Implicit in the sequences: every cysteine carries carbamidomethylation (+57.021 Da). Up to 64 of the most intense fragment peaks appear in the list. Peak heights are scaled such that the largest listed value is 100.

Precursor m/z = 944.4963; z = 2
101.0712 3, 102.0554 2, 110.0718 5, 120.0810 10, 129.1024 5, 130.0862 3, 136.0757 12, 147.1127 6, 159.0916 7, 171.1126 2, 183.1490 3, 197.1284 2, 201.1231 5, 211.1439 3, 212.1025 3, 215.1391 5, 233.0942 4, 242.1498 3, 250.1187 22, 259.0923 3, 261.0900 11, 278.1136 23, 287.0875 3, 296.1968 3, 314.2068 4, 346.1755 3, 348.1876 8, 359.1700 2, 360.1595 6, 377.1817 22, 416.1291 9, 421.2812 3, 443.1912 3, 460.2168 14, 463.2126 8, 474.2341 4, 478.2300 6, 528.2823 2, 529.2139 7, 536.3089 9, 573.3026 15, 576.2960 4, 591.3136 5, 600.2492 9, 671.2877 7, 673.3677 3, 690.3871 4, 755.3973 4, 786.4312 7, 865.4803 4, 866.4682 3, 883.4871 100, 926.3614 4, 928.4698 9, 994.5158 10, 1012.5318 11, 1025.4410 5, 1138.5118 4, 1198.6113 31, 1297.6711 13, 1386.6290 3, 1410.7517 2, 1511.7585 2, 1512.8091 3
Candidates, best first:
* NYVTLVWEPPLIDGGSK: firm, 99%
Elemental formula: C88H134N20O26 | Calculated monoisotopic mass: 1886.9778 Da | Cleavages seen: 12 of 16 | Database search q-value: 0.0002 | Taxon: Danio rerio | Precursor neutral mass: 1886.978 Da | Stretches of unproven order: N1-Y2, P10-L11, G14-S16
Fragment ions: y1 (147.1127), y4 (348.1876), y5 (463.2126), y6 (576.2960), y8 (786.4312), y9 (883.4871), y10 (1012.5318), y11 (1198.6113), y12 (1297.6711), y13 (1410.7517), b2 (278.1136), b3 (377.1817), b4 (478.2300), b5 (591.3136), b6 (690.3871), y1-H2O (129.1024), y1-NH3 (130.0862), y9-H2O (865.4803), y9-NH3 (866.4682), y10-H2O (994.5158), b2-NH3 (261.0900), b3-H2O (359.1700), b3-NH3 (360.1595), b4-H2O (460.2168), b5-H2O (573.3026), a2 (250.1187), PL-CO internal (183.1490), TL-H2O internal (197.1284), VT internal (201.1231), PL internal (211.1439), TL internal (215.1391), VTL-H2O internal (296.1968), VTL internal (314.2068), PPLI internal (421.2812), LVWE internal (528.2823), PPLID internal (536.3089), imm(E) (102.0554), imm(Y) (136.0757), imm(W) (159.0916)

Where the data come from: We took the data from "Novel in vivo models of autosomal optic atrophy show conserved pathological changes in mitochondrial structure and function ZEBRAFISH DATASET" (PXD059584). Sample species: Danio rerio. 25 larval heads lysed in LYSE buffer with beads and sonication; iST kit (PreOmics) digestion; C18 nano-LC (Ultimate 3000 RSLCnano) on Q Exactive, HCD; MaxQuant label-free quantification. Sample details: material: larval heads. Proteins were digested with trypsin. The spectra were recorded on Q Exactive. Fragments with a clear isotope pattern were recalculated as singly charged ions.